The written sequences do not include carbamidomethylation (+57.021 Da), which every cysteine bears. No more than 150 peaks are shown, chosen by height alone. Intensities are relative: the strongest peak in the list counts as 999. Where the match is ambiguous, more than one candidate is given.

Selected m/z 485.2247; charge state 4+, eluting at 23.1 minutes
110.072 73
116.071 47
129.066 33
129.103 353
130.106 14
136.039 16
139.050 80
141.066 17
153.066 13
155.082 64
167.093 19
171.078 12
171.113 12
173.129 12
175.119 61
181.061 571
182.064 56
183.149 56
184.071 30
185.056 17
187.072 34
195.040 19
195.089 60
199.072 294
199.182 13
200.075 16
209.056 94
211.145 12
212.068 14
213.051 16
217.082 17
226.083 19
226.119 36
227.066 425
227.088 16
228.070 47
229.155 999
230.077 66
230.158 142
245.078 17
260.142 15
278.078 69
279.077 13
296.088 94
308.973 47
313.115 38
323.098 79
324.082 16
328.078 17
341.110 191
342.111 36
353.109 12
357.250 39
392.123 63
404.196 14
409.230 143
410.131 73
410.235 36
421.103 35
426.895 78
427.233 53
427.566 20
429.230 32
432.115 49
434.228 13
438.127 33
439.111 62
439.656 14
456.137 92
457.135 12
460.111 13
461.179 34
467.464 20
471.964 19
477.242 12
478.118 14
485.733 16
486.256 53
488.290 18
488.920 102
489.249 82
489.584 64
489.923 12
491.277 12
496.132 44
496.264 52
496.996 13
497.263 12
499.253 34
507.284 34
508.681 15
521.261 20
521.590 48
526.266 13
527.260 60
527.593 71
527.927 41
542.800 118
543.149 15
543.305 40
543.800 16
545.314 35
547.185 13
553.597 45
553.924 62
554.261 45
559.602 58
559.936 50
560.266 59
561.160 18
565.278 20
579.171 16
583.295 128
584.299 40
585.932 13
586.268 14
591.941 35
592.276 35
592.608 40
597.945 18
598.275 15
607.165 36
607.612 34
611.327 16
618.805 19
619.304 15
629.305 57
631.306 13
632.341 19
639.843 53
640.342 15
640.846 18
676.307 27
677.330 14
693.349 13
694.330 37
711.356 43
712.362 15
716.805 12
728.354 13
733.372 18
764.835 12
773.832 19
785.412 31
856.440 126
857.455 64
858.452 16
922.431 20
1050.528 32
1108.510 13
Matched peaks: y2 at 229.155, y3 at 357.250, y4 at 488.290, y5 at 545.314, y6 at 632.341, y8 at 857.455, y8^2 at 429.230, y9^2 at 507.284, y10^2 at 542.800, y11^2 at 611.327, y12^2 at 639.843, y12^3 at 426.895, y14^3 at 488.920, y15^3 at 527.260, y16^3 at 565.278, b2 at 245.078, y2-18 at 211.145, b2-18 at 227.066, b3-18 at 341.110, b4-18 at 456.137, b14-18^2 at 716.805, a2 at 217.082, internal SGMK at 404.196, internal PQSGMK at 629.305, imm. H at 110.072, b2-18 iso1 at 228.070, y2 iso1 at 230.158, b3-18 iso1 at 342.111, y12^3 iso1 at 427.233, y12^3 iso2 at 427.566, y15^3 iso1 at 527.593, y15^3 iso2 at 527.927, y10^2 iso1 at 543.305, y12^2 iso1 at 640.342, y12^2 iso2 at 640.846, y8 iso1 at 858.452
Match: EDNDGEGHARPQSGMKPL
ID confidence: firm
Modifications: none | Elemental formula: C78H124N26O30S | Bonds covered: 13 of 17 | Source protein: Diphthine methyltransferase (DPH7, Q9BTV6) | Species: Homo sapiens | Precursor neutral mass: 1936.870 Da | Residues the ladder does not order: E1-D2, G5-E6, P11-Q12, P17-L18

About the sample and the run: The specimen is from Homo sapiens. Fragmentation was done with HCD.